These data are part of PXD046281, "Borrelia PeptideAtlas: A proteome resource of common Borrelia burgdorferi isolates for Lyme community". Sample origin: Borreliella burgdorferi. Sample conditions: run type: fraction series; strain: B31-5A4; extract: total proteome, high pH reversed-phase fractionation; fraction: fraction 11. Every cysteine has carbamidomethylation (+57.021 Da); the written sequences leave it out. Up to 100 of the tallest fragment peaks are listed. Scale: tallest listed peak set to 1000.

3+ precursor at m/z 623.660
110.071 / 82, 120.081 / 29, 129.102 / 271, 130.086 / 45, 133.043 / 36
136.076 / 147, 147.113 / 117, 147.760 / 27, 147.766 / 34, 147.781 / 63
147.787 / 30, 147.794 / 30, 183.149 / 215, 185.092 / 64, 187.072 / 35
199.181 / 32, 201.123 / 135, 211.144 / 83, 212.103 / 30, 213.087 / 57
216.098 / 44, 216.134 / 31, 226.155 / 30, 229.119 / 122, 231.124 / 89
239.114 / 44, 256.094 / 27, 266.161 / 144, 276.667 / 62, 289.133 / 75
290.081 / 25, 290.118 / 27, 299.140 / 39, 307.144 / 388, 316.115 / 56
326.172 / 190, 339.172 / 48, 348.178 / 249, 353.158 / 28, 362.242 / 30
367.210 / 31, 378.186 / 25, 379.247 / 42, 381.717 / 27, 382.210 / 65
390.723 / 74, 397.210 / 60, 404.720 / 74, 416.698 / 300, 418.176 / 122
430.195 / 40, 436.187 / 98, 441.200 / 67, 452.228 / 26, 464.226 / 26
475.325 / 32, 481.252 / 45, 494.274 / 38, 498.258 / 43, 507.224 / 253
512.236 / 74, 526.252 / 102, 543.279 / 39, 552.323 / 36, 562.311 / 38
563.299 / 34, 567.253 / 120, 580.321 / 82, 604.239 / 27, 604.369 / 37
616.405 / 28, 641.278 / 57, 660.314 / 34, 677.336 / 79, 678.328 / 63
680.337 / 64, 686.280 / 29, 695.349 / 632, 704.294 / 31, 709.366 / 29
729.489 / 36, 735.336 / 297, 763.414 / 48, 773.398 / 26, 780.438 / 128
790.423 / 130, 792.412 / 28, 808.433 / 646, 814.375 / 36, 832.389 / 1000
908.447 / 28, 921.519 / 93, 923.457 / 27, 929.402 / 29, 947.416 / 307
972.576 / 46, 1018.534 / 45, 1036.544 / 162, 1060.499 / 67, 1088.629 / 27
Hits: no peptide assigned